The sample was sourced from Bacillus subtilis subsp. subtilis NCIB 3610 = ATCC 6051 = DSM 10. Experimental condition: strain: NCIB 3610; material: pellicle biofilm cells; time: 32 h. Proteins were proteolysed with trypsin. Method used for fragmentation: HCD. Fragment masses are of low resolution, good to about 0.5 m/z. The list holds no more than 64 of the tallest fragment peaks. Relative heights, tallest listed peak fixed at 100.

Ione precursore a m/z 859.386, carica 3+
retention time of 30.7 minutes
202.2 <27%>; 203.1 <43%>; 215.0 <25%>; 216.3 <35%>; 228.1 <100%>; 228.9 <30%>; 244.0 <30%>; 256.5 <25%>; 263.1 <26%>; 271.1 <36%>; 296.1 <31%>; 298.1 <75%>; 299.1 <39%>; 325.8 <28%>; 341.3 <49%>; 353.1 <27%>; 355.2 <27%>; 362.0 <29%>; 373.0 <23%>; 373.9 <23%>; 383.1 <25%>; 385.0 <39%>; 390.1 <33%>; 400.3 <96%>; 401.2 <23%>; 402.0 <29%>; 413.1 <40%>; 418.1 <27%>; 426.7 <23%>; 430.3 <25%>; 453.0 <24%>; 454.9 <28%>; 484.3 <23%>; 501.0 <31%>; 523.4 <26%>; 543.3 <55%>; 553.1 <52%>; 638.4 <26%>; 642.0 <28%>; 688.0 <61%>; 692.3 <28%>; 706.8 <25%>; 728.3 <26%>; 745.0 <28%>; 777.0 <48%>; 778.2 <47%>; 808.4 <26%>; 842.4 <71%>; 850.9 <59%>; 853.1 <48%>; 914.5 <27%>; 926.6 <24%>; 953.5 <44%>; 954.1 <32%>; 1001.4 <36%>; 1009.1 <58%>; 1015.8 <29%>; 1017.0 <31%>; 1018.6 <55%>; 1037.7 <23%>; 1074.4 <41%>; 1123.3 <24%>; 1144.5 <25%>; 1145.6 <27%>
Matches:
1) DSLNLESNSEITEETHSHYNEK, very strong, 99%
Mods: none
Chemical formula: C106H162N30O45
Theoretical neutral mass: 2575.1310 Da
Explained intensity: 19%
Bond coverage: 8 of 21
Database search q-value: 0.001
Protein: Uncharacterized protein YqbC (yqbC, P45919)
Residues: 78-99
Taxon: Bacillus subtilis
Precursor neutral mass: 2575.136 Da
Fragment matches:
390.1  y3
553.1  y4
914.5  y7
1144.5  y9
688.0  y11²⁺
1074.4  y18²⁺
203.1  b2
430.3  b4
543.3  b5
298.1  b3-H2O